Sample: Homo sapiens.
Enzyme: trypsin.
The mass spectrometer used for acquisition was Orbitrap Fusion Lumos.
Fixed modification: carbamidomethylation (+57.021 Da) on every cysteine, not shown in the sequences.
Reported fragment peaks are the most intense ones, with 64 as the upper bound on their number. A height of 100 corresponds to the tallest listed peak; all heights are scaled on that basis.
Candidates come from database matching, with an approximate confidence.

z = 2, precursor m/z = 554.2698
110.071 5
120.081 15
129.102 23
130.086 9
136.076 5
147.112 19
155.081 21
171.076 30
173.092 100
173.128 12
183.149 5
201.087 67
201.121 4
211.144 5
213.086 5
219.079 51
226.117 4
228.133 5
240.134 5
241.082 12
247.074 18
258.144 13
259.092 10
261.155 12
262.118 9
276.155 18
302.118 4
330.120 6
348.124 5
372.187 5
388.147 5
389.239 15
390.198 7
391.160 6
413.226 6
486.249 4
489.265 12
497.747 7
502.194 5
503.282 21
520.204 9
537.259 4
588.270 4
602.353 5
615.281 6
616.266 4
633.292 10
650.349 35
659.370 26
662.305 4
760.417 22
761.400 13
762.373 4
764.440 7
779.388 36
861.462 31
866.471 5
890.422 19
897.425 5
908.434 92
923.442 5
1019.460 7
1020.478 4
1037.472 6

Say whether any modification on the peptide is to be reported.
No, there is none to report.

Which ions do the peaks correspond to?
147.11 -> y1, 261.16 -> y2, 390.20 -> y3, 489.27 -> y4, 602.35 -> y5, 659.37 -> y6, 760.42 -> y7, 861.46 -> y8, 247.07 -> b2, 348.12 -> b3, 129.10 -> y1-H2O, 130.09 -> y1-NH3, 372.19 -> y3-H2O, 219.08 -> a2

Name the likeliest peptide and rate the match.
DMTTGIVENK (prob. 99%)
Probable second peptide in the scan: AEEEFNIEK, charge 2, m/z 554.76; its peaks: 201.09 -> b2, 276.16 -> y2, 389.24 -> y3, 503.28 -> y4, 650.35 -> y5, 779.39 -> y6, 908.43 -> y7, 1037.47 -> y8